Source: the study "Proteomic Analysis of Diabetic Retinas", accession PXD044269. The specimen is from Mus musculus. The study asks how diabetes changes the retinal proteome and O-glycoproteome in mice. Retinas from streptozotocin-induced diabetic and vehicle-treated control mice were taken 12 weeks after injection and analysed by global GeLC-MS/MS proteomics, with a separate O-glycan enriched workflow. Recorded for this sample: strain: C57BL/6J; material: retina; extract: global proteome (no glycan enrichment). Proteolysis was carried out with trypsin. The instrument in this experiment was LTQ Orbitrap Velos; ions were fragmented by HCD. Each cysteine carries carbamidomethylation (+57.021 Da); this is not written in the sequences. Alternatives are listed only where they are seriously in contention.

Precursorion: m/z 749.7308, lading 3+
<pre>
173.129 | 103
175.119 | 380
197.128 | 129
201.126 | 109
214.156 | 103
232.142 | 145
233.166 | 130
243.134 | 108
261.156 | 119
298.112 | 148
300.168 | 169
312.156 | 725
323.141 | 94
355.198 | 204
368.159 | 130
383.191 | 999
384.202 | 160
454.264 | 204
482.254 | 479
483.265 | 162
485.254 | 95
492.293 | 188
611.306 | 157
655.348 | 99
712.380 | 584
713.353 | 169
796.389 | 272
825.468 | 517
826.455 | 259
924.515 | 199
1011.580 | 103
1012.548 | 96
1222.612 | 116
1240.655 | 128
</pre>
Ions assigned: y1 +R 175.119, y2 +G 232.142, y4 +FI 492.293, y5 +Y 655.348, y6 +G 712.380, y7 +L 825.468, y8 +V 924.515, y9 +S 1011.580, b2 +[Delta:H(2)C(2)]-LG 197.128, b3 +D 312.156, b4 +A 383.191, b5 +V 482.254, b6 +E 611.306, b8 +QG 796.389, y8-NH3^2 454.264, y11-NH3 1222.612, a4 355.198, GYF internal 368.159
Peptide candidates: {"[Delta:H(2)C(2)]-LGDAVEQGVINNSVLGYFIGR": "fairly high"}
Mods: an acetaldehyde adduct on the N-terminus
Theoretical neutral mass: 2246.1695 Da
Precursor error: +0.5 ppm
Share of listed intensity explained: 72%
Bond coverage: 14 of 20
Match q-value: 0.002
Source protein: Glycine--tRNA ligase (Gars1, Q9CZD3)
Location: 382-402
Organism: Mus musculus